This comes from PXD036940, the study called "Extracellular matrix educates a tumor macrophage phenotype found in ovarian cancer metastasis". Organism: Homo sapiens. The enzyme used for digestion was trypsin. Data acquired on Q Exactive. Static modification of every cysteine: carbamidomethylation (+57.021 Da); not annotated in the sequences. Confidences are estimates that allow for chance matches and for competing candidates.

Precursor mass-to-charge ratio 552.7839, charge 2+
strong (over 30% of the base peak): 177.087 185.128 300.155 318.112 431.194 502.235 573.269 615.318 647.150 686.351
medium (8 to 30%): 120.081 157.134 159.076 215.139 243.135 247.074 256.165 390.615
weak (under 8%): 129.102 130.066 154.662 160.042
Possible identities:
1) LADMALALESA, very strong
Mods: none; Theoretical neutral mass: 1103.5533 Da; Mass error: -0.0 ppm; Backbone bonds with an ion: 7 of 10; Protein's organism: Homo sapiens; Observed mass: 1103.553 Da
Peak labels: y(2) 177.087 | b(2) 185.128 | b(3) 300.155 | b(4) 431.194 | b(5) 502.235 | b(6) 615.318 | b(7) 686.351 | y(2)-18 159.076 | a(2) 157.134 | internal LE-28 215.139 | internal LE 243.135 | internal DM 247.074 | internal ALA 256.165 | internal ADM 318.112